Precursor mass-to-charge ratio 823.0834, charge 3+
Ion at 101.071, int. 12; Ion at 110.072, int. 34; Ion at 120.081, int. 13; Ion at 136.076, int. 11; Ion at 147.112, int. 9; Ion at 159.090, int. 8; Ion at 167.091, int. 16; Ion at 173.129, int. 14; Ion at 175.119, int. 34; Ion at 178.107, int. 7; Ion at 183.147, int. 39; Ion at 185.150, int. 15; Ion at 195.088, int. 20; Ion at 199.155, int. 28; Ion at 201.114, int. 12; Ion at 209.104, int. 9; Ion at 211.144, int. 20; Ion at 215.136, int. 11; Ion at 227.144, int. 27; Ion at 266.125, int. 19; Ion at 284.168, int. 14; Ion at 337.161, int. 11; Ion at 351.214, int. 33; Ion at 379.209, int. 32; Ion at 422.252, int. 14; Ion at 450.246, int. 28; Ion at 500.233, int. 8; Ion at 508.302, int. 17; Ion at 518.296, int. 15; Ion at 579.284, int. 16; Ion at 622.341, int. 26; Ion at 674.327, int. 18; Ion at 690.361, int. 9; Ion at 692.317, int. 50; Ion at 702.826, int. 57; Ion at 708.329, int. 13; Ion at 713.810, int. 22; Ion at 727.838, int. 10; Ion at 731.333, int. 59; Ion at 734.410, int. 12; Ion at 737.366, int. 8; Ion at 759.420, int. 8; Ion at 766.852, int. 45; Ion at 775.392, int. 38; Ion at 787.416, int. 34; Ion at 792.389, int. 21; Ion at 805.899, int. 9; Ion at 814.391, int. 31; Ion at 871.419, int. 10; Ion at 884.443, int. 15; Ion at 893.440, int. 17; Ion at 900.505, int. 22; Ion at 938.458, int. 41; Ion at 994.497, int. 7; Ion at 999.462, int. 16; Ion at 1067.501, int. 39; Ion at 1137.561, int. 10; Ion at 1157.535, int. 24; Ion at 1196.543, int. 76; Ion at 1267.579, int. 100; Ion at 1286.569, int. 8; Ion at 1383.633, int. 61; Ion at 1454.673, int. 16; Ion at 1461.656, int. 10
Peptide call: PIYGGWLLLAPEGTDFDNPVHR, high, 99%
Chemical formula: C115H167N29O32
Calculated mass: 2466.2332 Da
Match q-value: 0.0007
Protein: Myosin phosphatase Rho-interacting protein (MPRIP, A0A8V0ZS46)
Position in protein: 43-64
Neutral mass: 2466.228 Da
Residues whose order the peaks leave open: P1-I2, Y3-W6, G13-T14, P19-H21
Ion assignments: 110.072 = immonium H, 120.081 = immonium F, 136.076 = immonium Y, 159.090 = immonium W, 175.119 = y1, 183.147 = a2, 211.144 = b2, 500.233 = y8++, 508.302 = y4, 622.341 = y5, 674.327 = b6, 692.317 = y12++, 727.838 = y13++, 737.366 = y6, 759.420 = a7, 787.416 = b7, 884.443 = y7, 900.505 = b8, 999.462 = y8, 1157.535 = y10, 1286.569 = y11, 1383.633 = y12, 1454.673 = y13

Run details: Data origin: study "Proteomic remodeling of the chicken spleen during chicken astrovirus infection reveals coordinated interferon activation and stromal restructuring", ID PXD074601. Material from Gallus gallus was analysed. Sample details: strain: specific-pathogen-free White Leghorn; material: spleen; time: 4 days post-infection. Digestion: trypsin. Mass spectrometer used: Q Exactive.